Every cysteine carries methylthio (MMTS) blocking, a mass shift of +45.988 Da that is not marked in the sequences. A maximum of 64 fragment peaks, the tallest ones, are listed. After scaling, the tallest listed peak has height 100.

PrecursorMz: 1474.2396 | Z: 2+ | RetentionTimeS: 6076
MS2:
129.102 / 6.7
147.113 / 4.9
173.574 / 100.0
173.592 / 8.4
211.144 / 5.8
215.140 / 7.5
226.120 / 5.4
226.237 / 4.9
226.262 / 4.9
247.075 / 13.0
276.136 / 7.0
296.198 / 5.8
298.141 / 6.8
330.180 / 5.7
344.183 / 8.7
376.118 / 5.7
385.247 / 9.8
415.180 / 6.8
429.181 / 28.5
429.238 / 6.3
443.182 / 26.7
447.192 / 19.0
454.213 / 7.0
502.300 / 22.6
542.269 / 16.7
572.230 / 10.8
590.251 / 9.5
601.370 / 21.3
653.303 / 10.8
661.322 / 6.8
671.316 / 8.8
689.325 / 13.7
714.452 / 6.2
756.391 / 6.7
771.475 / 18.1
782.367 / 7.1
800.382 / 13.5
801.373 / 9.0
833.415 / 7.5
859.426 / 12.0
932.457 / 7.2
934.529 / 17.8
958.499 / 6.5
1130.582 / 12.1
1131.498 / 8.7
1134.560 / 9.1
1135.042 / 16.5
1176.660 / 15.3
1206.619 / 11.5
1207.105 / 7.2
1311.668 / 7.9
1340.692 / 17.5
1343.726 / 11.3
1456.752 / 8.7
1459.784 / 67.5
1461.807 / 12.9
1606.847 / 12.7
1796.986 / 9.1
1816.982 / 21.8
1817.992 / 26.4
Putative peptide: MDVTIEPSEEPLFPADELYGIVGANLK
P(correct): 0.99
Competing matches: none in contention
Calculated monoisotopic mass: 2946.4572 Da | Mass error: +2.5 ppm | Matched intensity: 49% | Cleavages seen: 13 of 26 | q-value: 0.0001 | Observed mass: 2946.465 Da | Residues whose order the peaks leave open: M1-D2, V3-T4, I5-E6, P7-E10, P11-L12, P14-D16, E17-L18, G23-L26
Fragment annotation:
ion	m/z
y1-H2O	129.102
y1	147.113
b2	247.075
internal TIE	344.183
b4-H2O	429.181
internal DVTI	429.238
internal EPSE	443.182
b4	447.192
y5	502.300
b5-H2O	542.269
y6	601.370
a6	661.322
b6-H2O	671.316
b6	689.325
y7	714.452
y8	771.475
y9	934.529
b10	1131.498
y11	1176.660
y14	1459.784
y15	1606.847
y17	1816.982
y17 isotope	1817.992

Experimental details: The sample originates from Mus musculus. Sample details: material: lacrimal gland; strain: BALB/c; health: healthy control; time: 38 weeks of age; extract: urea lysate, S-Trap tryptic digest. For digestion, trypsin was used. Acquired on Orbitrap Fusion ETD with HCD.